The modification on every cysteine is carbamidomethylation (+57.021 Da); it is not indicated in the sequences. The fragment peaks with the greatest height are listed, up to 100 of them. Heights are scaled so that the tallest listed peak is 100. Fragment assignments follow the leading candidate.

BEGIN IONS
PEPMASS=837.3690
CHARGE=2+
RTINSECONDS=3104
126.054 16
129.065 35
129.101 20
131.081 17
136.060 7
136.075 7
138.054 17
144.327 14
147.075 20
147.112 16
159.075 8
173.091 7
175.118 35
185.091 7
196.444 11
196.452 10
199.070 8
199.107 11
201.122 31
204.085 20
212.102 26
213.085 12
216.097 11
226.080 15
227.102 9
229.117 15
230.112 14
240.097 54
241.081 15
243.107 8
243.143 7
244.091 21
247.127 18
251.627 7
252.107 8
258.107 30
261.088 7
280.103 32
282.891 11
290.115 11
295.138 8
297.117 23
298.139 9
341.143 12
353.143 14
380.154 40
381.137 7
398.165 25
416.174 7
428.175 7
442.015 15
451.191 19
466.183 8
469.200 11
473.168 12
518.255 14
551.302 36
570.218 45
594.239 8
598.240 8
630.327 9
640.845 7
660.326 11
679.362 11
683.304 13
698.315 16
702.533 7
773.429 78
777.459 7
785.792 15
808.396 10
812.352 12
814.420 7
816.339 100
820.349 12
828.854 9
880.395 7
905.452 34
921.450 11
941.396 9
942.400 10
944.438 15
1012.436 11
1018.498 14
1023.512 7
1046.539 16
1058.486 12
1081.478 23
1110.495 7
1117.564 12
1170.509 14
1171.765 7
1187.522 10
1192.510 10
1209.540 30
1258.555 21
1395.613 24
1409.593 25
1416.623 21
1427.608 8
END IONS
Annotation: 247.127 is y2, 816.339 is y7, 944.438 is y8, 1058.486 is y9, 1187.522 is y10, 1258.555 is y11, 1416.623 is y13, 258.107 is b2, 416.174 is b4, 1427.608 is b13, 229.117 is y2-18, 240.097 is b2-18, 241.081 is b2-17, 297.117 is b3-18, 398.165 is b4-18, 469.200 is b5-18, 598.240 is b6-18, 1409.593 is b13-18, 230.112 is a2, 828.854 is p-17^2+, 473.168 is internal PEMD, 570.218 is internal PPEMD, 683.304 is internal PPEMDI
Best candidate: EQGTAENKPPEMDID
Confidence: high
PTMs: none
Mass error: -0.9 ppm
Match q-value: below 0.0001
From protein: Heat shock protein 4a (HSPA4, A0A671TS18)
Protein positions: 824-838
Protein's organism: Sparus aurata
Looks chimeric with: DPNTQVGACIVNQEK (2+), giving 147.112 is y1, 213.085 is b2, 428.175 is b4, 518.255 is y4, 1018.498 is y9, 1117.564 is y10

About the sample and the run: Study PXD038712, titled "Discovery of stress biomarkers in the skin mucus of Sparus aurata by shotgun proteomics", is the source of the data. The sample analysed here came from Sparus aurata. The protein sample was treated with trypsin for digestion. Instrument = Q Exactive.